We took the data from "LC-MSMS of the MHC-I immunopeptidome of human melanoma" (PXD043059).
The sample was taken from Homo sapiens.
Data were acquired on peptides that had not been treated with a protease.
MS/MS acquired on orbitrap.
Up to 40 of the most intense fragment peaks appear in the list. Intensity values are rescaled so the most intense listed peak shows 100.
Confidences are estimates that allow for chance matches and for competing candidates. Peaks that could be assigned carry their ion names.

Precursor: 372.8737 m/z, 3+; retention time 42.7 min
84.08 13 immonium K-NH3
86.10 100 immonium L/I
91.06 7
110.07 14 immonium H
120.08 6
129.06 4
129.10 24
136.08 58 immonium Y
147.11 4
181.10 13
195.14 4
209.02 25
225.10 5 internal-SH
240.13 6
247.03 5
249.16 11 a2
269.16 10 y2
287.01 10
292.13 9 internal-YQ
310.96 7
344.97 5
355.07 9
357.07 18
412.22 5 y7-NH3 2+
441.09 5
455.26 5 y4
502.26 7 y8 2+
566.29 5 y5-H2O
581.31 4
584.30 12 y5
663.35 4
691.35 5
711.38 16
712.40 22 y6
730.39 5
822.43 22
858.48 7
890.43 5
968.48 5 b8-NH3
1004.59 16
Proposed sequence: LYQKEVSHL 0.99
Calculated mass: 1115.5975 Da | Mass error: +1.6 ppm | Intensity explained: 54% | Bonds covered: 5 of 8 | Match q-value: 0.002 | Protein match: DNA polymerase delta catalytic subunit (POLD1, P28340) | Protein positions: 1036-1044 | Observed mass: 1115.599 Da | Residues whose order the peaks leave open: Y2-Q3, V6-S7, H8-L9